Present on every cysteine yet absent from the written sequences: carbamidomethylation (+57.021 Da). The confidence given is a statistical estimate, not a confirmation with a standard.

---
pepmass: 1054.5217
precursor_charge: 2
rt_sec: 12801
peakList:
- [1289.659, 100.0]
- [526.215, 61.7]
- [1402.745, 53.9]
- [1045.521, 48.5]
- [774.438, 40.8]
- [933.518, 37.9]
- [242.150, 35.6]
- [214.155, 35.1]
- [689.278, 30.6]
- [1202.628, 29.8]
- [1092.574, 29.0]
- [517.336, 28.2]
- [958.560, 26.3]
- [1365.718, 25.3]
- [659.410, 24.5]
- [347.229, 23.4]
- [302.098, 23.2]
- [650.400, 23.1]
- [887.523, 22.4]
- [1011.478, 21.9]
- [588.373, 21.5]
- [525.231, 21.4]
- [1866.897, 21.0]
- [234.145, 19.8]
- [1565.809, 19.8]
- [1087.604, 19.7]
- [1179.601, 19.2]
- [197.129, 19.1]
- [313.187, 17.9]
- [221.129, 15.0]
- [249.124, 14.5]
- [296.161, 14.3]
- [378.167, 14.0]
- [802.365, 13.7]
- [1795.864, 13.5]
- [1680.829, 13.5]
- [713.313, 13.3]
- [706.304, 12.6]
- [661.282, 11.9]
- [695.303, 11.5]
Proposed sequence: QLADDYLSDEAIDAAGLLSK
Reliability: high, 99%
Modified residues: none; Calculated mass: 2107.0321 Da; Explained intensity: 76%; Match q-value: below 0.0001; Neutral mass: 2107.029 Da; Stretches of unproven order: Q1-L2, G16-L17, S19-K20
Peak assignments: 234.145: y2 +SK, 347.229: y3 +L, 517.336: y5 +GL, 588.373: y6 +A, 659.410: y7 +A, 774.438: y8 +D, 887.523: y9 +I, 958.560: y10 +A, 1087.604: y11 +E, 1202.628: y12 +D, 1289.659: y13 +S, 1402.745: y14 +L, 1565.809: y15 +Y, 1680.829: y16 +D, 1795.864: y17 +D, 1866.897: y18 +A, 242.150: b2 +QL, 313.187: b3 +A, 706.304: b6 +DDY, 296.161: b3-NH3, 525.231: b5-H2O, 526.215: b5-NH3, 689.278: b6-NH3, 802.365: b7-NH3, 214.155: a2, 1045.521: prec-H2O^2+, 302.098: ADD internal

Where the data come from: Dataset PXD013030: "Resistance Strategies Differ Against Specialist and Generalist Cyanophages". Enzymatic digestion was performed using trypsin. The spectra come from Q Exactive, and fragmentation was by HCD.